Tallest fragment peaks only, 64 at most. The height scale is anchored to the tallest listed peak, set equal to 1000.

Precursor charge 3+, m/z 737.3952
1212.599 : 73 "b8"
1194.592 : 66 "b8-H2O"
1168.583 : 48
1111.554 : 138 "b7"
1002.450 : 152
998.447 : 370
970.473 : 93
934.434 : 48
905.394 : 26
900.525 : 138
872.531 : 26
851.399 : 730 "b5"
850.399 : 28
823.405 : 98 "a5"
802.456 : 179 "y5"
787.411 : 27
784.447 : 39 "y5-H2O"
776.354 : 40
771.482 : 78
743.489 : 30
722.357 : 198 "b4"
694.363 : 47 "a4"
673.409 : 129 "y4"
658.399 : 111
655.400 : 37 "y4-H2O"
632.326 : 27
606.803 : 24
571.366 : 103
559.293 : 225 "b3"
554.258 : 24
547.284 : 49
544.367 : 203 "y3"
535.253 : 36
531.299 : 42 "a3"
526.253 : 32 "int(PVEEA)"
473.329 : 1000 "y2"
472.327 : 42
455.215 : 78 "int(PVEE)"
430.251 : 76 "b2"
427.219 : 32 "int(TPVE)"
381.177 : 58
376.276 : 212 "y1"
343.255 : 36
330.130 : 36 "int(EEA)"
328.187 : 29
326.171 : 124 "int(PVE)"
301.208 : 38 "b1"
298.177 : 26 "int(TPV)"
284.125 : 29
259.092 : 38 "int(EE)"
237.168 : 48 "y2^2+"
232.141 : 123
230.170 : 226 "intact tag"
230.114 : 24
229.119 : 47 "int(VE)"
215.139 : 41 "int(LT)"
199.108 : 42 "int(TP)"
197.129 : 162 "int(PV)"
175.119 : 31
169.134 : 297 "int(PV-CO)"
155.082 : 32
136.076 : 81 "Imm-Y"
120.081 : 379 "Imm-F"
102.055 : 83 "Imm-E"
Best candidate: [TMT6plex]-AEEYEFLTPVEEAPK[TMT6plex]
Match probability: 0.99
Close rivals: -
Chemical formula: C96[13C]8H158N18[15N]2O32
Theoretical neutral mass: 2209.1560 Da
Precursor mass error: +3.5 ppm
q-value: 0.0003
Protein's organism: Homo sapiens
Neutral mass: 2209.164 Da
Stretches of unproven order: F6-L7, P9-V10

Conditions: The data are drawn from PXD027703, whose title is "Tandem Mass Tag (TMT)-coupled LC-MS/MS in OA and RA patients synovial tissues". This one is from Homo sapiens. Sample conditions: run type: fraction series; material: synovial tissue; mixed groups: rheumatoid arthritis pools and osteoarthritis pools; extract: high pH reversed-phase peptide fraction. Digestion enzyme: trypsin. Recorded with HCD fragmentation (instrument: Q Exactive).